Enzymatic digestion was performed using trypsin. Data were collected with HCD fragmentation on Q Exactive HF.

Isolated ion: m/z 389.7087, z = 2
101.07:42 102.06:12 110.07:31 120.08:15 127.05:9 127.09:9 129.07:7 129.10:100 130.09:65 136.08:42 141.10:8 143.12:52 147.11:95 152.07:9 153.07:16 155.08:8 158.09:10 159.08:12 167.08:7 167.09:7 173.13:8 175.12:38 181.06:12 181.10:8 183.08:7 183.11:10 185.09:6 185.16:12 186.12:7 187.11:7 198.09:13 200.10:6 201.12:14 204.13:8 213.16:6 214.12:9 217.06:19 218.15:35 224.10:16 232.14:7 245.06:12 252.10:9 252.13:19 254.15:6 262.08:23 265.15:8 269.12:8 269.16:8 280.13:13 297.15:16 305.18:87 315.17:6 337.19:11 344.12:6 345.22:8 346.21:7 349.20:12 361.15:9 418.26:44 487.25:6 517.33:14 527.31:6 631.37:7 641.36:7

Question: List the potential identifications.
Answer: M[Oxidation]NVISAK 99%

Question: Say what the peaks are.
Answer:
y1-H2O	129.10
y1	147.11
y3	305.18
y1-NH3	130.09
y4	418.26
y2	218.15
b2	262.08
b3-CH4SO	297.15
y2-NH3	201.12
y5	517.33
b2-CH4SO	198.09
b2-NH3	245.06
b3	361.15
y6	631.37
b3-NH3	344.12